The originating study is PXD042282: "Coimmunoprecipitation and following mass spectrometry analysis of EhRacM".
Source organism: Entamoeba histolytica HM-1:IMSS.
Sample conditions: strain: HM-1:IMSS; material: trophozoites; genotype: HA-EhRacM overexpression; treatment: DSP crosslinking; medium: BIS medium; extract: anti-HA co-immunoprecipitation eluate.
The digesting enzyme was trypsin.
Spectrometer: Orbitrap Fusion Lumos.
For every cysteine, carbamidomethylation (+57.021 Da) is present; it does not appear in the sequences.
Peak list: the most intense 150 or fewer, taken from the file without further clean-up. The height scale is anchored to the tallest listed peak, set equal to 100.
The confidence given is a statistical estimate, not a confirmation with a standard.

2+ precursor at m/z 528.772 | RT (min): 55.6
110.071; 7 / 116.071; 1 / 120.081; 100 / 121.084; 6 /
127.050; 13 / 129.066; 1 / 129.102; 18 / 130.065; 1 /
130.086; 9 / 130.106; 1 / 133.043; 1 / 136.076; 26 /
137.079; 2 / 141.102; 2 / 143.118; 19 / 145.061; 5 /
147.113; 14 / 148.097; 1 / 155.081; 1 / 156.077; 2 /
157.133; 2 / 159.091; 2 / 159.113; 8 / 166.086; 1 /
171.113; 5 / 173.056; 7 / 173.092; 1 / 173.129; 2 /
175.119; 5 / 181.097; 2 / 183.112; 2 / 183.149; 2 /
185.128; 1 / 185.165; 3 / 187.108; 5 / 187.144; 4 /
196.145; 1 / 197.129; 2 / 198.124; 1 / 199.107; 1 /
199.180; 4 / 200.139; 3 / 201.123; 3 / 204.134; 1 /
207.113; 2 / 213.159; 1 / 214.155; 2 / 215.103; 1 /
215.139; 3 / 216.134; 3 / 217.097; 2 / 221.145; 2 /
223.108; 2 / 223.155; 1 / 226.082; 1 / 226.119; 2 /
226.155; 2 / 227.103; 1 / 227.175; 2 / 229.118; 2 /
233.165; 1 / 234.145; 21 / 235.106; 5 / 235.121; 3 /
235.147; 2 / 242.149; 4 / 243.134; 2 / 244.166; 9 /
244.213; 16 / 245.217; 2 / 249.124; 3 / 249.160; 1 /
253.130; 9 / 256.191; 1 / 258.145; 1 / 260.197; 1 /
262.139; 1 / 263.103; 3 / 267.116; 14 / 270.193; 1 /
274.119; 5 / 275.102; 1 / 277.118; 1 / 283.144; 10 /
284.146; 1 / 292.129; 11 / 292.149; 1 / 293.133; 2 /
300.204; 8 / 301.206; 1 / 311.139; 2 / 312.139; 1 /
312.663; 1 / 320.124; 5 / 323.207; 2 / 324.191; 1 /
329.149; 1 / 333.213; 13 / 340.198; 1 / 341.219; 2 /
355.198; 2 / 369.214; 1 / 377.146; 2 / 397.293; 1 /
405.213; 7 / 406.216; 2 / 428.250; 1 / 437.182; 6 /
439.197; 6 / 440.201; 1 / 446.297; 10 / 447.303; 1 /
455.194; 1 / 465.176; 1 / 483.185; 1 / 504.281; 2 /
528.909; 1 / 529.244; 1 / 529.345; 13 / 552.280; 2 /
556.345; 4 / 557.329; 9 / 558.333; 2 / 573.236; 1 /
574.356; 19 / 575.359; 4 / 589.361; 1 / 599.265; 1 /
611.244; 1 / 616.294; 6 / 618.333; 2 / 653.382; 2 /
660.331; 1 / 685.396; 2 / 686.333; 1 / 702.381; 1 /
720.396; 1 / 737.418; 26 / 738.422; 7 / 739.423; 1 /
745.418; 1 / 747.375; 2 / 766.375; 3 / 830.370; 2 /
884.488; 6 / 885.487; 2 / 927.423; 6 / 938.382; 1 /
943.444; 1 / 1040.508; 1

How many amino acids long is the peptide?
The peptide has 9 residues.

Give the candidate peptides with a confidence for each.
GDFYQIVSK, high

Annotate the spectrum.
{"120.081": "Imm-F", "121.084": "Imm-F isotope", "129.102": "y1-H2O+", "130.086": "y1-NH3+", "130.106": "y1-H2O+ isotope", "136.076": "Imm-Y", "137.079": "Imm-Y isotope", "145.061": "a2+", "147.113": "y1+", "159.113": "internal VS-CO", "173.056": "b2+", "185.165": "internal IV-CO", "187.108": "internal VS", "213.159": "internal IV", "214.155": "internal QI-CO", "215.139": "y4-NH3++", "216.134": "y2-H2O+", "234.145": "y2+", "235.106": "internal DF-CO", "235.147": "y2+ isotope", "242.149": "internal QI", "263.103": "internal DF", "283.144": "internal FY-CO", "284.146": "internal FY-CO isotope", "292.129": "a3+", "293.133": "a3+ isotope", "311.139": "internal FY", "320.124": "b3+", "333.213": "y3+", "341.219": "internal QIV", "369.214": "y6++", "405.213": "internal YQI", "406.216": "internal YQI isotope", "428.250": "internal QIVS", "439.197": "internal FYQ", "440.201": "internal FYQ isotope", "446.297": "y4+", "447.303": "y4+ isotope", "455.194": "a4+", "465.176": "b4-H2O+", "483.185": "b4+", "504.281": "internal YQIV", "552.280": "internal FYQI", "556.345": "y5-H2O+", "557.329": "y5-NH3+", "558.333": "y5-NH3+ isotope", "574.356": "y5+", "575.359": "y5+ isotope", "611.244": "b5+", "720.396": "y6-NH3+", "737.418": "y6+", "738.422": "y6+ isotope", "739.423": "y6+ 2nd isotope", "884.488": "y7+", "885.487": "y7+ isotope"}

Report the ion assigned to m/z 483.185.
At m/z 483.185: b4+, corresponding to the first 4 residues (GDFY), charge 1+.

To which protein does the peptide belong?
HD domain-containing protein (EHI_110510, C4LUA0), residues 332 to 340.